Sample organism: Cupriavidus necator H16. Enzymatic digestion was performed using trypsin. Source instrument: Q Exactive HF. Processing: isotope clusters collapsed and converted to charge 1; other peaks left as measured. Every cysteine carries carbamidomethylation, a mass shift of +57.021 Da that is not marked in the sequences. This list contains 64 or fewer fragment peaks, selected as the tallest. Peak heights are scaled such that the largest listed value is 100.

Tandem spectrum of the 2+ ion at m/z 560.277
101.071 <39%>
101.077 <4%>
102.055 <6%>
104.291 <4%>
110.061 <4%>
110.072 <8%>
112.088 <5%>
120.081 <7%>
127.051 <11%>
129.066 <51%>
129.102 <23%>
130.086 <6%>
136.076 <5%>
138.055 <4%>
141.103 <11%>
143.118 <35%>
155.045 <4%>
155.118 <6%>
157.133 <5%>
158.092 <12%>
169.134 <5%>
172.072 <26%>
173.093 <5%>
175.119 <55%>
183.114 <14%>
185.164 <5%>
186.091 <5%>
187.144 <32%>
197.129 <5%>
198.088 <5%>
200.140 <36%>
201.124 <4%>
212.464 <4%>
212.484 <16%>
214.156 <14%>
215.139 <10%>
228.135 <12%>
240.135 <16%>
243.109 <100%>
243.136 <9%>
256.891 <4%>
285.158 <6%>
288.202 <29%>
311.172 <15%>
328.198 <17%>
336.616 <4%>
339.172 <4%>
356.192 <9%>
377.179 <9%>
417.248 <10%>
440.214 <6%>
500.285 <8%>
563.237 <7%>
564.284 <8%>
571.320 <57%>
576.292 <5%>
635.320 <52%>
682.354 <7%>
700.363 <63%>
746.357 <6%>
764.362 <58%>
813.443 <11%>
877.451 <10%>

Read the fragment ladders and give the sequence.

Precursor at m/z 560.277 and 2+, hence neutral mass 1118.539 Da.

y ladder as read from the C-terminus, with water plus a proton (19.018) as the base:
y1 175.119: +156.101 = R
y2 288.202: +113.083 = L/I
y3 417.248: +129.046 = E
y4 564.284: +147.036 = M(+15.99)
y5 635.320: +71.036 = A
y6 764.362: +129.042 = E
y7 877.451: +113.089 = L/I
Interval from the last y ion to the full peptide (MH+): 242.10 = a gap consistent with N + Q

b ladder, read from the N-terminal end, beginning with a proton (1.007):
b? 129.066: +128.059 = a gap consistent with Q, or A + G
b? 243.109: +114.043 = N
b? 356.192: +113.083 = L/I

These singly charged ions give only part of the sequence: {128.059}NLEAM[Oxidation]ELR. Mass does not tell L from I, so L stands for either.

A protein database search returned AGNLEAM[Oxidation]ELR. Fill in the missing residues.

Gap 128.059 -> AG (128.059)
The whole peptide comes to 1118.539 Da, against 1118.539 measured.

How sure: 99%
Annotation: b3 243.109, y6-CH4SO 700.363, y6 764.362, y5-CH4SO 571.320, y1 175.119, y5 635.320, b2 129.066, a2 101.071, internal-NL-CO 200.140, y2 288.202, internal-GN 172.072, a4 328.198, y1-NH3 158.092, internal-NL 228.135, y7-CH4SO 813.443, y3 417.248, internal-LE-CO 215.139, y7 877.451, b4 356.192, internal-LE 243.136, y4-CH4SO 500.285, y4 564.284, internal-GNL 285.158, imm. E 102.055, y6-H2O 746.357, imm. R-NH3 112.088, b4-NH3 339.172